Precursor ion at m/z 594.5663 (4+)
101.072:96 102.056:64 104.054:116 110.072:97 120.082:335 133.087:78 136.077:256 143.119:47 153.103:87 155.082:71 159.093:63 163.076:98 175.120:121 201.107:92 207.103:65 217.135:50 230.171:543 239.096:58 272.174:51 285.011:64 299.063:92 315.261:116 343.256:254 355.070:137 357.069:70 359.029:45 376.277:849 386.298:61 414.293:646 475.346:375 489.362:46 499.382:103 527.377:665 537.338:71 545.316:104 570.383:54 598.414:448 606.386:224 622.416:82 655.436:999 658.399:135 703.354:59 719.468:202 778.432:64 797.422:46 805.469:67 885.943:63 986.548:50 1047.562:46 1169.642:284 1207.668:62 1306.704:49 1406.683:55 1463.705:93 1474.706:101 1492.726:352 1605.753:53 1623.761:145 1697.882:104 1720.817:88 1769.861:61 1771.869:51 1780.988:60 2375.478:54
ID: unidentified
Measured neutral mass: 2374.236 Da

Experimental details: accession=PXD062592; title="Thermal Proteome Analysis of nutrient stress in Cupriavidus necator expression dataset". organism=Cupriavidus necator H16. Recorded for this sample: strain: H16; material: cells. Enzymatic digestion was performed using trypsin. Data were collected on Q Exactive. Fragments with a clear isotope pattern were recalculated as singly charged ions.